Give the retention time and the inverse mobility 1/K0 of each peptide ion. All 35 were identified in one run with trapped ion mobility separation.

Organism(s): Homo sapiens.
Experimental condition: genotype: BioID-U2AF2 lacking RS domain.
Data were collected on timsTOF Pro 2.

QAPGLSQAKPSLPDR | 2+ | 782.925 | 45.0 min | 1.079
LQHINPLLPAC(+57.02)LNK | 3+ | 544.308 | 63.4 min | 0.811
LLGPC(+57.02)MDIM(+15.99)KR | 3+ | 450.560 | 51.8 min | 0.758
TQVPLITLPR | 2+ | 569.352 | 72.4 min | 0.913
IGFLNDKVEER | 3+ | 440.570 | 51.7 min | 0.768
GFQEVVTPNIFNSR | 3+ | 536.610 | 77.4 min | 0.875
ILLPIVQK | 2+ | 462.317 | 68.1 min | 0.845
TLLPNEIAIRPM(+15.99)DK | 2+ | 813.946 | 61.8 min | 1.105
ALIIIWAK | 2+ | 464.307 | 77.8 min | 0.854
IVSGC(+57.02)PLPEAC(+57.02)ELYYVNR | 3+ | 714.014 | 76.2 min | 0.965
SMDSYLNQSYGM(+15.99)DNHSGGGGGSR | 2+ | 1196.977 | 46.5 min | 1.234
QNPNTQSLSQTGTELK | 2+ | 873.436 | 44.6 min | 1.101
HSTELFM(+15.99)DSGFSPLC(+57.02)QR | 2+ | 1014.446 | 67.4 min | 1.181
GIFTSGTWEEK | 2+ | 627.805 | 60.6 min | 0.952
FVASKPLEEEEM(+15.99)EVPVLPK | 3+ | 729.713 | 70.1 min | 0.972
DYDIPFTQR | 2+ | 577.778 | 65.6 min | 0.924
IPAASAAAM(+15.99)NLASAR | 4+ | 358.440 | 52.1 min | 0.766
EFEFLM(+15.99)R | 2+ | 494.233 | 63.6 min | 0.849
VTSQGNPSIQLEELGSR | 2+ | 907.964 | 61.5 min | 1.132
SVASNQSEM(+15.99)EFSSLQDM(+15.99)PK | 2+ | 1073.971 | 53.9 min | 1.191
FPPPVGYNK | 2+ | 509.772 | 49.8 min | 0.871
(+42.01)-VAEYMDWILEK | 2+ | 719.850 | 63.5 min | 1.029
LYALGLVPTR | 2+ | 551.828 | 72.0 min | 0.911
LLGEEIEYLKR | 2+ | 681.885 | 61.9 min | 1.029
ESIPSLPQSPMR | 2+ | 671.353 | 62.2 min | 0.978
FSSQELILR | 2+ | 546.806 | 61.1 min | 0.918
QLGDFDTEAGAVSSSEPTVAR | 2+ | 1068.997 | 65.5 min | 1.171
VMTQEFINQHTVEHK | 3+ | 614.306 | 43.5 min | 0.886
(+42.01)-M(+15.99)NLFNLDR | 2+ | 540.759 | 78.5 min | 0.882
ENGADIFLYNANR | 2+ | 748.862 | 66.1 min | 1.015
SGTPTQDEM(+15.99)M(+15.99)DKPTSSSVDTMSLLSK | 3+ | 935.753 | 58.9 min | 1.033
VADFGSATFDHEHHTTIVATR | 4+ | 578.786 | 49.9 min | 0.921
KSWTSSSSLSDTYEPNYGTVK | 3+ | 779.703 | 56.9 min | 0.975
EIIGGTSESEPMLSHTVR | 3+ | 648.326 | 57.0 min | 0.958
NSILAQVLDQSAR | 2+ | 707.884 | 77.4 min | 1.046